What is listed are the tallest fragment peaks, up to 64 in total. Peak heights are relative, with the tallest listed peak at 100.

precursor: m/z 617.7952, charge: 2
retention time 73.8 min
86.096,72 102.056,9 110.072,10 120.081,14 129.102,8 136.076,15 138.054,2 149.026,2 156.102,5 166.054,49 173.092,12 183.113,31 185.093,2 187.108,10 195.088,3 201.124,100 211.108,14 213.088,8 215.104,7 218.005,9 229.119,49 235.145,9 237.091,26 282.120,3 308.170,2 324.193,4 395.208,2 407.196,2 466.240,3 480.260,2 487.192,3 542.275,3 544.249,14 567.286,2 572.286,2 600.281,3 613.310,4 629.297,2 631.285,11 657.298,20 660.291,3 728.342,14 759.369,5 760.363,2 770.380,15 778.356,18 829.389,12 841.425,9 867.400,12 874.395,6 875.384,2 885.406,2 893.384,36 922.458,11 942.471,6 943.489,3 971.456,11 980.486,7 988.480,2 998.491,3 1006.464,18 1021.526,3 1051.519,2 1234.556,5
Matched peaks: {"imm L/I": 86.096, "a1+": 102.056, "imm H": 110.072, "imm F": 120.081, "y1+": 166.054, "y2-CH4SO+": 173.092, "internal HG": 195.088, "a2+": 201.124, "b2-H2O+": 211.108, "b2+": 229.119, "y2+": 237.091, "internal SHG": 282.120, "internal HGL": 308.170, "b3-H2O+": 324.193, "y4+": 407.196, "y5-CH4SO+": 480.260, "internal DFSH": 487.192, "y5+": 544.249, "y6-CH4SO+": 567.286, "y6+": 631.285, "y7+": 778.356, "y8-CH4SO+": 829.389, "b8-H2O+": 867.400, "y8-H2O+": 875.384, "b8+": 885.406, "y8+": 893.384, "y9-CH4SO+": 942.471, "b9-H2O+": 980.486, "b9+": 998.491, "y9+": 1006.464, "b10-H2O+": 1051.519}
Peptide candidates:
  EVIDFSHGLAM(ox), confident, 99%
Modified residues: oxidation on M11
Molecular formula: C54H83N13O18S
Theoretical neutral mass: 1233.5700 Da
Intensity explained: 69%
Cleavages seen: 9 of 10
Source protein: Alpha/beta hydrolase domain-containing protein 17C (ABHD17C, Q6PCB6)
Position in protein: 277-287
Order not shown by the fragments: E1-V2

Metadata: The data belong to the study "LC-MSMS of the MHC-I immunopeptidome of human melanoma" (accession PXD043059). Sampled organism(s): Homo sapiens. Conditions of this sample: extract: MHC class I immunoprecipitated peptides. The experiment did not involve protease digestion of the sample. Run on orbitrap.